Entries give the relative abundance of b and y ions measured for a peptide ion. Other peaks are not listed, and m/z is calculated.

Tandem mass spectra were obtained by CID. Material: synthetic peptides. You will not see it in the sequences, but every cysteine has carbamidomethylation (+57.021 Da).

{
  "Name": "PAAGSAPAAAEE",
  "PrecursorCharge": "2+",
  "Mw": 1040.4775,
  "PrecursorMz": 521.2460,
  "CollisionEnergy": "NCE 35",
  "mz_array": [148.060, 169.097, 240.134, 277.103, 297.156, 348.140, 384.188, 419.177, 455.225, 490.214, 552.278, 587.267, 623.315, 658.304, 694.352, 745.336, 765.389, 802.358, 894.432],
  "intensity_array": [4, 1, 3, 24, 1, 55, 12, 17, 78, 6, 3, 98, 21, 14, 100, 1, 86, 5, 81],
  "ion": ["y1", "b2", "b3", "y2", "b4", "y3", "b5", "y4", "b6", "y5", "b7", "y6", "b8", "y7", "b9", "y8", "b10", "y9", "b11"]
}

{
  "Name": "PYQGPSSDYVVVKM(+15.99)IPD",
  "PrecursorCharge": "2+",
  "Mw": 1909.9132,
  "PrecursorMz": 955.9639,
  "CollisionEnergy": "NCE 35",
  "mz_array": [344.182, 389.182, 446.203, 491.217, 543.256, 597.807, 619.312, 630.288, 641.323, 684.839, 710.859, 717.320, 718.380, 733.366, 761.877, 784.377, 817.449, 825.906, 832.347, 840.919, 889.445, 907.438, 916.517, 995.411, 1079.581, 1094.479, 1193.547, 1194.608, 1281.640, 1292.616, 1368.672, 1420.711, 1465.724, 1522.746, 1567.746, 1650.804, 1680.830],
  "intensity_array": [2, 19, 5, 5, 1, 2, 31, 4, 2, 3, 5, 2, 21, 3, 5, 20, 24, 8, 31, 100, 48, 11, 19, 6, 13, 22, 35, 21, 4, 50, 1, 11, 7, 8, 1, 1, 11],
  "ion": ["y3", "b3", "b4", "y4", "b5", "y10^2", "y5", "b6", "y11^2", "y12^2", "b13^2", "b7", "y6", "y13^2", "y14^2", "b14^2", "y7", "y15^2", "b8", "b15^2", "b16^2", "y16^2", "y8", "b9", "y9", "b10", "b11", "y10", "y11", "b12", "y12", "b13", "y13", "y14", "b14", "y15", "b15"]
}

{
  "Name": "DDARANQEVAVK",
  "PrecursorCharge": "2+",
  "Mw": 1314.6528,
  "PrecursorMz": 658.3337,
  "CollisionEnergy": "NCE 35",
  "mz_array": [246.181, 317.218, 416.287, 429.738, 450.694, 458.199, 500.228, 507.788, 529.237, 535.747, 543.307, 545.329, 585.281, 600.820, 643.279, 673.388, 771.338, 787.431, 858.468, 900.381, 999.449, 1070.486, 1169.555],
  "intensity_array": [4, 6, 10, 1, 8, 1, 5, 1, 1, 12, 100, 4, 4, 13, 4, 2, 2, 2, 2, 8, 9, 16, 18],
  "ion": ["y2", "y3", "y4", "y8^2", "b8^2", "b4", "b9^2", "y9^2", "b5", "b10^2", "y10^2", "y5", "b11^2", "y11^2", "b6", "y6", "b7", "y7", "y8", "b8", "b9", "b10", "b11"]
}

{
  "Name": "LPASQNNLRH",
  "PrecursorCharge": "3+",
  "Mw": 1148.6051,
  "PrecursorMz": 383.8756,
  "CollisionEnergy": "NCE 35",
  "mz_array": [156.077, 211.144, 312.178, 369.213, 425.262, 434.723, 470.241, 497.272, 497.775, 518.768],
  "intensity_array": [11, 7, 5, 5, 4, 7, 55, 2, 9, 100],
  "ion": ["y1", "b2", "y2", "b4", "y3", "y7^2", "y8^2", "b5", "b9^2", "y9^2"]
}